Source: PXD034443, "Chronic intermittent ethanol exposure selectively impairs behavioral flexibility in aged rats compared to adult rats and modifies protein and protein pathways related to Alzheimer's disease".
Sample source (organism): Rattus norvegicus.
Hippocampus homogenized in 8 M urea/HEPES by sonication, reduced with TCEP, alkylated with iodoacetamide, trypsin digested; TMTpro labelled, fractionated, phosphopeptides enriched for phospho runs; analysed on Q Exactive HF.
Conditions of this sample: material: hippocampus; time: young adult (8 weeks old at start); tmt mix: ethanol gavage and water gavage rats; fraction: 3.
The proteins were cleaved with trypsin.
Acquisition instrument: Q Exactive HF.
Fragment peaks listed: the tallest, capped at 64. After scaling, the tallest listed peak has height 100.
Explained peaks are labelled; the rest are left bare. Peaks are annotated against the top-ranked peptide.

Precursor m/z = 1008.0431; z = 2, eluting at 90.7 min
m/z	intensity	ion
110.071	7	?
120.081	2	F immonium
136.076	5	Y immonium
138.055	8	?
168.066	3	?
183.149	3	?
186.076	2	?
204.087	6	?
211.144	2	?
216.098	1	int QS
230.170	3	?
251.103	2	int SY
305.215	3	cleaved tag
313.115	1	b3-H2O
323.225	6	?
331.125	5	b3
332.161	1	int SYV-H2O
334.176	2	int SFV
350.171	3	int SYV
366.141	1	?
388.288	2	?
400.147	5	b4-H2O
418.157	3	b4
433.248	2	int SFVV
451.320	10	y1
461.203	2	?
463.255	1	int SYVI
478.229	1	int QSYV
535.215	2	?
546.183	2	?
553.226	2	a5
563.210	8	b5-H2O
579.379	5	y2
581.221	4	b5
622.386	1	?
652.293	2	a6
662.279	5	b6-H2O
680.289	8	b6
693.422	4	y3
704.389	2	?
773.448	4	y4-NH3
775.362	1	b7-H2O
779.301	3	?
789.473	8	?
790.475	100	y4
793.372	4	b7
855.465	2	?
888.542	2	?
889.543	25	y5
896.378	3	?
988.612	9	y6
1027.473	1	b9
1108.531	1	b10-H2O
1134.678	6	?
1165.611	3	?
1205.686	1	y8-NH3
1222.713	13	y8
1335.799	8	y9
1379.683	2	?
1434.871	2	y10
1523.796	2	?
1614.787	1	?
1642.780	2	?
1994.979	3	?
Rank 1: SDQSYVISFVVPNQK[+304.2071] (very strong, 99%)
PTMs: a TMTpro tag on K15
Chemical formula: C85[13C]7H144N20[15N]2O28
Monoisotopic mass: 2014.0696 Da
Mass error: +1.0 ppm
Share of listed intensity explained: 74%
Bond coverage: 11 of 14
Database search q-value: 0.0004
Source protein: Long-chain-fatty-acid--CoA ligase 4 (Acsl4, O35547)
Position in protein: 607-621
Taxon: Rattus norvegicus